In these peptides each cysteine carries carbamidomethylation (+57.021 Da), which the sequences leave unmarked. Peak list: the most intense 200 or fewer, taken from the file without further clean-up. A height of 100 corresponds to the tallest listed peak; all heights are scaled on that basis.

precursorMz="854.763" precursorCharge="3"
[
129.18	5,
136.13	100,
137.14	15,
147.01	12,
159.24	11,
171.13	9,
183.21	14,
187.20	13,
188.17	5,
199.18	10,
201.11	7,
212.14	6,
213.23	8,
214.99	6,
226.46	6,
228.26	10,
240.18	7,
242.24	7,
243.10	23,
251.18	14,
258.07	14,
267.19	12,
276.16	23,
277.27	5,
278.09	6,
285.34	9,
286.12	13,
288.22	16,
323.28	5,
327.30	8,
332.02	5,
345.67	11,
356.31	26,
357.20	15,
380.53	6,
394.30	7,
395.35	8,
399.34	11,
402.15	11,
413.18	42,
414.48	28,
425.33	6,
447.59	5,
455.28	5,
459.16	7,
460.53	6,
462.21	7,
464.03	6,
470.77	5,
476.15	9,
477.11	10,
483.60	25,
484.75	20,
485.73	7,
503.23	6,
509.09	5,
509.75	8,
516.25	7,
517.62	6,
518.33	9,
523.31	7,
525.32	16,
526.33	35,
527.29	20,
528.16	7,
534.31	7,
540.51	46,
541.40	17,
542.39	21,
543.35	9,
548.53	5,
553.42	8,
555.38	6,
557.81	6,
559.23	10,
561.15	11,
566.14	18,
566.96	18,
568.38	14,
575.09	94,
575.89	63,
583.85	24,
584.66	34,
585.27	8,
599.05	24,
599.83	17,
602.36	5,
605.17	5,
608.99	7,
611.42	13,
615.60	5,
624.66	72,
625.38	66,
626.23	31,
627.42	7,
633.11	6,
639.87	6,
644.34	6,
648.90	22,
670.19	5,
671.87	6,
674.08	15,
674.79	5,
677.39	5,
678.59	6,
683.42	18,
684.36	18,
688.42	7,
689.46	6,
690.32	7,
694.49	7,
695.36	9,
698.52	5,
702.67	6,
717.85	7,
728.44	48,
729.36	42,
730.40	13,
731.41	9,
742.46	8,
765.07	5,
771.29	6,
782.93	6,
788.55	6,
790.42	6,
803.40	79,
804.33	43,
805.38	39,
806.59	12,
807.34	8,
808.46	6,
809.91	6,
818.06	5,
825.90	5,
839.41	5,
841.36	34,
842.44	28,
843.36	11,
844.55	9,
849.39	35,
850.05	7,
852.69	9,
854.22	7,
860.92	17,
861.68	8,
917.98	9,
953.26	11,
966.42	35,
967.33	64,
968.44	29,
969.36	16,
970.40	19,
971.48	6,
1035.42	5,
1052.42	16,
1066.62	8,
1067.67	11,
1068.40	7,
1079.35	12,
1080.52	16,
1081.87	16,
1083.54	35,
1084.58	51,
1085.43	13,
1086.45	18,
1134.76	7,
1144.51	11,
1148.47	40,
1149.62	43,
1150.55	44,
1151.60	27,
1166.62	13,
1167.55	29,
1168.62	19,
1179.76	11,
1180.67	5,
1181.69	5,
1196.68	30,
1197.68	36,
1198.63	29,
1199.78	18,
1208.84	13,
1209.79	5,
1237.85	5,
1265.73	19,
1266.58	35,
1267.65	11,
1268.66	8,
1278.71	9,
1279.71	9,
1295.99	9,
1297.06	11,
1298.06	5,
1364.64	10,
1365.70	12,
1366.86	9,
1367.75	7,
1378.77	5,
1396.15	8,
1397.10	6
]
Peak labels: 147.01 is y_1 | 394.30 is y_3 | 1080.52 is y_9 | 1365.70 is y_12 | 683.42 is y_12(2+) | 860.92 is y_15(2+) | 251.18 is b_5(2+) | 1197.68 is b_11 | 1208.84 is b_22(2+) | 1198.63 is b_11 iso1 | 1366.86 is y_12 iso1
Call: ASLTKHFGLLETALEEEDLASCK (0.75)

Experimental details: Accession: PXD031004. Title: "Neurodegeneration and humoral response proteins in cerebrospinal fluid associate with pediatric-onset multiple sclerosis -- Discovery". The sample was obtained from Homo sapiens. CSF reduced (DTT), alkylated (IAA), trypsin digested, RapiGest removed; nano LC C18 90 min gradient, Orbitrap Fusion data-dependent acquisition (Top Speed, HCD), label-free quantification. Sample conditions: material: cerebrospinal fluid; time: first demyelinating attack. The peptides result from digestion with trypsin. Run on Orbitrap Fusion. Fragment tolerance: 0.5 m/z.